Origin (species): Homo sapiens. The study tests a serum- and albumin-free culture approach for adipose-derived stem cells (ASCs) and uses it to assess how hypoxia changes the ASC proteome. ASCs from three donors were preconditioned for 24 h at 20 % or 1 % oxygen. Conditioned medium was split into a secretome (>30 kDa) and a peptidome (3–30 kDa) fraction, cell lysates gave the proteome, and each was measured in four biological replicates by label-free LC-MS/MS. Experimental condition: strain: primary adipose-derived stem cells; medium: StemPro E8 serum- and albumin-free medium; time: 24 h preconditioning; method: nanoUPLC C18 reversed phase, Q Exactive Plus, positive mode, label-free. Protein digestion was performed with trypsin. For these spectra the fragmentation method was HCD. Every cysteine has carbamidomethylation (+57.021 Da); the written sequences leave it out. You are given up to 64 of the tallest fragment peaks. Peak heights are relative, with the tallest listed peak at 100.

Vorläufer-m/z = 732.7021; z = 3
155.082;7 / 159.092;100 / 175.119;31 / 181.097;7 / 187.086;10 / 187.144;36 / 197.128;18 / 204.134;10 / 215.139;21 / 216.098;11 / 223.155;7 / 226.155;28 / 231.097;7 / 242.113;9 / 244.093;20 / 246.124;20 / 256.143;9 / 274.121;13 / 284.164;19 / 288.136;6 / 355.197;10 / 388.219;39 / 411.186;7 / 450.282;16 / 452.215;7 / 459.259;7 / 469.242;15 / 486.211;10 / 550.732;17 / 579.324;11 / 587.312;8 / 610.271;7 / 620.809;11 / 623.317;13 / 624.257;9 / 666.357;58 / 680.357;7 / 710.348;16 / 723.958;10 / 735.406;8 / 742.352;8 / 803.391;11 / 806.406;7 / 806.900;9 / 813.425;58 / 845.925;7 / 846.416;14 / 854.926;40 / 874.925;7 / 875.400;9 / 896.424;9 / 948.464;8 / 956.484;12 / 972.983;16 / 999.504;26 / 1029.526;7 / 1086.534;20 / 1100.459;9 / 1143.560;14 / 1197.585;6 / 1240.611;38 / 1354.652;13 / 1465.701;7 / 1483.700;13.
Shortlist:
- ITSWPKENPGSWFSEFKR (99%)
PTMs: none | Share of listed intensity explained: 72% | Protein match: Collagen alpha-1(V) chain (COL5A1, P20908) | Species: Homo sapiens | Observed mass: 2195.084 Da | Order not fixed by the main ion series: I1-T2, S3-W4, F16-K17
Fragment annotation: 155.08 is PG internal, 159.09 is immonium W, 175.12 is y1, 187.14 is a2, 197.13 is b2-H2O, 215.14 is b2, 216.10 is EN-CO internal, 226.16 is PK internal, 242.11 is PGS internal, 244.09 is EN internal, 246.12 is SW-CO internal, 274.12 is SW internal, 284.16 is b3-H2O, 355.20 is PKE internal, 450.28 is y3, 469.24 is PKEN internal, 579.32 is y4, 620.81 is y10^2+, 623.32 is PKENPG internal, 666.36 is y5, 742.35 is y12^2+, 806.41 is y13^2+, 806.90 is y13^2+ isotope, 813.43 is y6, 845.93 is y14-H2O^2+, 846.42 is y14-NH3^2+, 854.93 is y14^2+, 956.48 is b8, 999.50 is y7, 1086.53 is y8, 1143.56 is y9, 1197.59 is b11, 1240.61 is y10, 1354.65 is y11, 1483.70 is y12